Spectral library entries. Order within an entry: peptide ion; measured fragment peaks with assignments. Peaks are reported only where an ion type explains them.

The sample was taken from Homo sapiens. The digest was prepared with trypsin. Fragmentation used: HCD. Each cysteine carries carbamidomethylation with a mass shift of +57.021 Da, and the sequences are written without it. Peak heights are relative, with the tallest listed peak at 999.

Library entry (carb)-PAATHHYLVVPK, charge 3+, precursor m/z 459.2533
110.071 / 236 [H immonium]
113.071 / 614 [a1]
129.102 / 367 [y1-H2O]
130.086 / 71 [y1-NH3]
136.075 / 511 [Y immonium]
141.066 / 454 [b1]
147.112 / 229 [y1]
184.108 / 54 [a2]
212.102 / 161 [b2]
221.103 / 49 [internal TH-H2O]
226.154 / 175 [y2-H2O]
239.114 / 54 [internal TH]
244.165 / 999 [y2]
343.232 / 89 [y3]
428.256 / 91 [y7 2+]
453.578 / 48 [precursor-NH3 3+]
467.728 / 65 [b8 2+]
496.783 / 92 [y8 2+]
517.264 / 71 [b9 2+]
547.308 / 73 [y9 2+]
555.387 / 50 [y5]
582.829 / 146 [y10 2+]
618.348 / 286 [y11 2+]
718.450 / 82 [y6]
855.506 / 101 [y7]
P(correct): 99%

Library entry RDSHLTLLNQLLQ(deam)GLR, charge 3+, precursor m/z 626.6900
175.119 / 200 [y1]
345.225 / 177 [y3]
346.676 / 935 [b6-H2O 2+]
355.683 / 798 [b6 2+]
403.219 / 994 [b7-H2O 2+]
412.226 / 603 [b7 2+]
468.769 / 192 [b8 2+]
474.266 / 222 [y4]
496.228 / 248 [b4]
525.784 / 215 [b9 2+]
587.348 / 700 [y5]
589.817 / 298 [b10 2+]
700.431 / 821 [y6]
828.489 / 332 [y7]
942.540 / 999 [y8]
1055.627 / 248 [y9]
P(correct): 99%

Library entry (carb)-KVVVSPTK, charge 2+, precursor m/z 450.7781
129.102 / 97 [y1-H2O]
130.086 / 39 [y1-NH3]
144.113 / 138 [a1]
147.112 / 73 [y1]
157.097 / 23 [internal SP-CO]
171.112 / 15 [internal PT-CO]
171.149 / 81 [internal VV-CO]
185.092 / 33 [internal SP]
199.106 / 14 [internal PT]
199.143 / 67 [internal VV]
226.154 / 789 [b4-H2O 2+]
243.181 / 160 [a2]
248.160 / 27 [y2]
254.149 / 323 [b2-NH3]
271.176 / 72 [b2]
315.693 / 51 [y6 2+]
327.202 / 27 [b6 2+]
345.212 / 261 [y3]
353.218 / 89 [b3-NH3]
365.227 / 26 [y7 2+]
370.245 / 36 [b3]
414.232 / 24 [y4-H2O]
432.244 / 279 [y4]
513.297 / 28 [y5-H2O]
531.312 / 328 [y5]
612.368 / 31 [y6-H2O]
630.380 / 999 [y6]
729.450 / 98 [y7]
P(correct): 98%